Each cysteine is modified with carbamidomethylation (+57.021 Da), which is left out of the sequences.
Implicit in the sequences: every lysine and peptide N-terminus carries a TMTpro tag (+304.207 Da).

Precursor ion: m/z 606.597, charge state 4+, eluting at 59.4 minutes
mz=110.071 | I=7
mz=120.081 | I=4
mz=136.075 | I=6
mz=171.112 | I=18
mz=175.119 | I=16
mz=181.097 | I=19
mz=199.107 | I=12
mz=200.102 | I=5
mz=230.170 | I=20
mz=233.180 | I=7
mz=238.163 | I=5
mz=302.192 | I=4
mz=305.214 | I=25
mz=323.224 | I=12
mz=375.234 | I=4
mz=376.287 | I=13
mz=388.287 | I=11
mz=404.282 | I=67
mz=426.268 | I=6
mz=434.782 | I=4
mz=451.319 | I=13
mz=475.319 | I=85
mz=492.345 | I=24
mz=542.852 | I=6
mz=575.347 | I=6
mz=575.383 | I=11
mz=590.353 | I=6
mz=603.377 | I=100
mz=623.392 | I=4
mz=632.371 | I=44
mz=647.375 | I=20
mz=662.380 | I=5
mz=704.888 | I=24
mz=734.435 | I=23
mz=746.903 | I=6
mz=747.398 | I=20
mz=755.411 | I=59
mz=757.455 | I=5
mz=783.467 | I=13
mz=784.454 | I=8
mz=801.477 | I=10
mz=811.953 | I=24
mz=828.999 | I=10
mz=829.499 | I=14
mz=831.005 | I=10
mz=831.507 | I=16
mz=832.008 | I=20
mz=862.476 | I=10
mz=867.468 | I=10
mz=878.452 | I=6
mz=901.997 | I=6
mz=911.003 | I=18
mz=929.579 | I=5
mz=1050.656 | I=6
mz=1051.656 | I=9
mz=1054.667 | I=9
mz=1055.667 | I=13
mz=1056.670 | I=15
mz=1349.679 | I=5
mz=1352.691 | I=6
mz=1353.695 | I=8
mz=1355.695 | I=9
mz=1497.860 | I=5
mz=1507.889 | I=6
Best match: VAQPTITDNKDGTVTVR
Posterior probability: 99%
Chemical formula: C92[13C]14H181N25[15N]4O34
Calculated mass: 2422.3677 Da
Matched intensity: 66%
Taxon: Homo sapiens
Measured neutral mass: 2422.359 Da
Order not fixed by the main ion series: T13-V14, T15-V16
Peak assignments:
mz=110.071 | I=7 | ion=?
mz=120.081 | I=4 | ion=?
mz=136.075 | I=6 | ion=?
mz=171.112 | I=18 | ion=int(PT-CO)
mz=175.119 | I=16 | ion=y1
mz=181.097 | I=19 | ion=int(PT-H2O)
mz=199.107 | I=12 | ion=int(PT)
mz=200.102 | I=5 | ion=int(AQ)
mz=230.170 | I=20 | ion=?
mz=233.180 | I=7 | ion=?
mz=238.163 | I=5 | ion=?
mz=302.192 | I=4 | ion=?
mz=305.214 | I=25 | ion=whole tag
mz=323.224 | I=12 | ion=?
mz=375.234 | I=4 | ion=y3
mz=376.287 | I=13 | ion=a1
mz=388.287 | I=11 | ion=?
mz=404.282 | I=67 | ion=b1
mz=426.268 | I=6 | ion=?
mz=434.782 | I=4 | ion=?
mz=451.319 | I=13 | ion=?
mz=475.319 | I=85 | ion=b2
mz=492.345 | I=24 | ion=?
mz=542.852 | I=6 | ion=?
mz=575.347 | I=6 | ion=y5
mz=575.383 | I=11 | ion=a3
mz=590.353 | I=6 | ion=y8^2
mz=603.377 | I=100 | ion=b3
mz=623.392 | I=4 | ion=?
mz=632.371 | I=44 | ion=y6
mz=647.375 | I=20 | ion=y9^2
mz=662.380 | I=5 | ion=int(DNK)
mz=704.888 | I=24 | ion=y10^2
mz=734.435 | I=23 | ion=?
mz=746.903 | I=6 | ion=y11-NH3^2
mz=747.398 | I=20 | ion=y7
mz=755.411 | I=59 | ion=y11^2
mz=757.455 | I=5 | ion=?
mz=783.467 | I=13 | ion=b5-H2O
mz=784.454 | I=8 | ion=b5-NH3
mz=801.477 | I=10 | ion=b5
mz=811.953 | I=24 | ion=y12^2
mz=828.999 | I=10 | ion=?
mz=829.499 | I=14 | ion=?
mz=831.005 | I=10 | ion=?
mz=831.507 | I=16 | ion=?
mz=832.008 | I=20 | ion=?
mz=862.476 | I=10 | ion=y13^2
mz=867.468 | I=10 | ion=?
mz=878.452 | I=6 | ion=?
mz=901.997 | I=6 | ion=y14-H2O^2
mz=911.003 | I=18 | ion=y14^2
mz=929.579 | I=5 | ion=?
mz=1050.656 | I=6 | ion=?
mz=1051.656 | I=9 | ion=?
mz=1054.667 | I=9 | ion=?
mz=1055.667 | I=13 | ion=?
mz=1056.670 | I=15 | ion=?
mz=1349.679 | I=5 | ion=?
mz=1352.691 | I=6 | ion=?
mz=1353.695 | I=8 | ion=?
mz=1355.695 | I=9 | ion=?
mz=1497.860 | I=5 | ion=?
mz=1507.889 | I=6 | ion=?

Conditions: Material from Homo sapiens was analysed. Protein cleavage by trypsin. Acquisition details: instrument Orbitrap Exploris 480, fragmentation HCD.